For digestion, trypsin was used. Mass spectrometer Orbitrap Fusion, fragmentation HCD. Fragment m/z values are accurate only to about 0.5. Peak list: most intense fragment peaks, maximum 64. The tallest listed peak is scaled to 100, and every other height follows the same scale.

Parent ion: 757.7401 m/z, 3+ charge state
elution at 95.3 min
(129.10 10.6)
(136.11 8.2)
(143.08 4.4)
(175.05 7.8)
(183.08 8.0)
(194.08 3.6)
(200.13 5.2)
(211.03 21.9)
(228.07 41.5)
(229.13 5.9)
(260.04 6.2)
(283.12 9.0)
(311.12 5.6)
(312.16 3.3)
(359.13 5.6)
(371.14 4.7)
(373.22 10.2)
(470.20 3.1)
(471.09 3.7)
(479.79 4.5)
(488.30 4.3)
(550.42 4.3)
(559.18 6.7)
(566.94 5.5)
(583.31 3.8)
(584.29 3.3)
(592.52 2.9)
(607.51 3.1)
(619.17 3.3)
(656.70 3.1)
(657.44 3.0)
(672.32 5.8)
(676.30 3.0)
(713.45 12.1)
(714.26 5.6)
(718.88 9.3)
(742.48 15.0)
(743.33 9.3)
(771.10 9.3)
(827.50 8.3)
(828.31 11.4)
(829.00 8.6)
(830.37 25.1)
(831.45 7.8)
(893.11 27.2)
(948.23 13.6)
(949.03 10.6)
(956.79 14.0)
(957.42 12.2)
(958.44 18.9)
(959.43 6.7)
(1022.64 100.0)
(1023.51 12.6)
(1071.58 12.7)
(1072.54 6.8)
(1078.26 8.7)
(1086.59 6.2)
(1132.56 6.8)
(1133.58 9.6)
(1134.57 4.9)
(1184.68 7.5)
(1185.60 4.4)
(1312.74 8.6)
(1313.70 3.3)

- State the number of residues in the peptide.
  Residues: 20.

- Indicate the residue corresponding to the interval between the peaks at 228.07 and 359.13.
  The two peaks differ by 131.06; this matches methionine (M), residue mass 131.04.

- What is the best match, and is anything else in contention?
  VQMQEDDIQLLKSALADVVR, confident

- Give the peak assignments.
  175.05,y1
200.13,a2
211.03,b2-NH3
228.07,b2
359.13,b3
373.22,y3
479.79,y9(2+)
488.30,y4
559.18,y5
672.32,y6
713.45,y13(2+)
743.33,y7
771.10,y14(2+)
828.31,y15(2+) or b7-H2O
830.37,y8
831.45,y8 iso1
893.11,y16(2+)
956.79,y17(2+)
958.44,y9
1022.64,y18(2+)
1071.58,y10
1072.54,y10 iso1
1086.59,y19(2+)
1184.68,y11
1185.60,y11 iso1
1312.74,y12

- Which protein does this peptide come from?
  Echinoderm microtubule-associated protein-like 1 (Eml1, Q05BC3), residues 45 to 64.

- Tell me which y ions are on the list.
  y1, y3, y4, y5, y6, y7, y8, y9, y10, y11, y12, y13, y14, y16, y17, y18 and y19.

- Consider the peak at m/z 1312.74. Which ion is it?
  The peak at m/z 1312.74 belongs to y12, i.e. the last 12 residues (QLLKSALADVVR), charge 1+.